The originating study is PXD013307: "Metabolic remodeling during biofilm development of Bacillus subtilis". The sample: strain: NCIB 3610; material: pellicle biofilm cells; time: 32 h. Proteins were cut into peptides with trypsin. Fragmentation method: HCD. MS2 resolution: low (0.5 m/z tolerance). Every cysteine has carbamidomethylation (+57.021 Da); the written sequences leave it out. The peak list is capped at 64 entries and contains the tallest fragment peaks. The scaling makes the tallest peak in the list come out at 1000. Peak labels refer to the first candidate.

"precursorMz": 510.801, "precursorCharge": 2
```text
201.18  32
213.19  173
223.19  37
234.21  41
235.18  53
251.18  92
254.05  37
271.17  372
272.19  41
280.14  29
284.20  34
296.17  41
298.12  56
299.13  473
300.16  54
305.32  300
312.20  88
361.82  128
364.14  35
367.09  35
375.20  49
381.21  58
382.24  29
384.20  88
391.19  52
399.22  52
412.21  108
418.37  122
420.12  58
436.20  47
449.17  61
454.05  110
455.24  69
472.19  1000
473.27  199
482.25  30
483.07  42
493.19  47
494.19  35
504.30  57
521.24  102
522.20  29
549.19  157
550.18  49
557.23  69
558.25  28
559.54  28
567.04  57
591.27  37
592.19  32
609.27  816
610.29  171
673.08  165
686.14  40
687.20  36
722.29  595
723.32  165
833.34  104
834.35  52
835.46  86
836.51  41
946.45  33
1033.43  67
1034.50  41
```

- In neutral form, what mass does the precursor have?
  In daltons, 1019.587, from (m/z − 1.00728) × 2.

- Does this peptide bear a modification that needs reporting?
  No reportable modification.

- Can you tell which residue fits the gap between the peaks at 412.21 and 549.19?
  Measured gap 136.98 versus residue mass 137.06: a match to histidine (H).

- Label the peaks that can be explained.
  375.20 y(3) | 472.19 y(4) | 609.27 y(5) | 305.32 y(5)(2+) | 722.29 y(6) | 361.82 y(6)(2+) | 835.46 y(7) | 418.37 y(7)(2+) | 454.05 y(8)(2+) | 482.25 y(9)(2+) | 299.13 b(4) | 412.21 b(5) | 549.19 b(6) | 591.27 y(5)-H2O | 946.45 y(9)-NH3 | 384.20 a(5) | 521.24 a(6) | 271.17 a(4) or y(2)-NH3 | 473.27 y(4)+i | 550.18 b(6)+i | 610.29 y(5)+i | 723.32 y(6)+i | 836.51 y(7)+i

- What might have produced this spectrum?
  GGAIIHPSIR
P(correct): 0.99

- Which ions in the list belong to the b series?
  b4, b5 and b6.

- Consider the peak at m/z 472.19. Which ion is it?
  mz=472.19; ion=y(4); description=the last 4 residues (PSIR), charge 1+